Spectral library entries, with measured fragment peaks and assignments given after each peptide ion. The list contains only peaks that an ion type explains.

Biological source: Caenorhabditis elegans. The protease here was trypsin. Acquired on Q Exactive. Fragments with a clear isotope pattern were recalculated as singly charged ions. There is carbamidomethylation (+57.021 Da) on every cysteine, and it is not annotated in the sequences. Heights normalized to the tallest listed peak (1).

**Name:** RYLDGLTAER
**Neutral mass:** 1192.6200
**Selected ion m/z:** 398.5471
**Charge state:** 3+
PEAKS
- moz 173.091 intensity 0.12 label TA internal
- moz 175.119 intensity 0.59 label y1
- moz 304.159 intensity 0.09 label y2
- moz 375.199 intensity 0.52 label y3
- moz 476.245 intensity 0.84 label y4
- moz 548.287 intensity 0.08 label b4
- moz 605.302 intensity 1.00 label b5
- moz 718.392 intensity 0.08 label b6
Probability correct: 99%